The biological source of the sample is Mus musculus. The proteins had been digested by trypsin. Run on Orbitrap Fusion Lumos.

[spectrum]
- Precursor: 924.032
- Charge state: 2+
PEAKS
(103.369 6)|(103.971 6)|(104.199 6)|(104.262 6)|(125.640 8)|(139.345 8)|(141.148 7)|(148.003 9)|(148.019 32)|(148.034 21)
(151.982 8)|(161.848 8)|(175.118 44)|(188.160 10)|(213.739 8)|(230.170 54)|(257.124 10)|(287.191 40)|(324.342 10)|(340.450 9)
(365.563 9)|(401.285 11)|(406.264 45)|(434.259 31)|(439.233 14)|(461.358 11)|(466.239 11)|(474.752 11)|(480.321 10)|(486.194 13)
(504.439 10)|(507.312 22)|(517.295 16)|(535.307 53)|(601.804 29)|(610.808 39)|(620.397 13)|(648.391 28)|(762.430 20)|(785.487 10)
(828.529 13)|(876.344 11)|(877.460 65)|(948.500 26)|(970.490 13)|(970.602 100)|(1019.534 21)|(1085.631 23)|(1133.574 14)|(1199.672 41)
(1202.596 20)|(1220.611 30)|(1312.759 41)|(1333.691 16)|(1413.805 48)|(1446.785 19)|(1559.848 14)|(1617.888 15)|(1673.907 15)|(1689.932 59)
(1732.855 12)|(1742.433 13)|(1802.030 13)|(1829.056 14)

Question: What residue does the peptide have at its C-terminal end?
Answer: Arginine, written R.

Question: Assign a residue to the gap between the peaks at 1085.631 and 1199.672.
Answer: The match is asparagine (N): gap 114.041, residue mass 114.043.

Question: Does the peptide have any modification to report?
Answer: Yes, the following: a TMT 6/10/11-plex tag on the N-terminus.

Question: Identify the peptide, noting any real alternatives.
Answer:
1) [TMT6plex]-GFTLNDAANSLLIIR [almost certain, 99%]

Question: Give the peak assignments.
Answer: y_1 175.118; intact tag 230.170; AAN internal 257.124; b_1 287.191; y_3 401.285; a_2 406.264; b_2 434.259; a_3 507.312; b_3-H2O 517.295; b_3 535.307; a_4 620.397; b_4 648.391; b_5 762.430; y_7 828.529; b_6 877.460; b_7 948.500; y_9 970.602; b_8 1019.534; y_10 1085.631; b_9 1133.574; y_11 1199.672; b_10-H2O 1202.596; b_10 1220.611; y_12 1312.759; b_11 1333.691; y_13 1413.805; b_12 1446.785; b_13 1559.848

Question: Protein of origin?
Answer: Leucine-rich PPR motif-containing protein, mitochondrial (Lrpprc, Q6PB66), residues 1098 to 1112.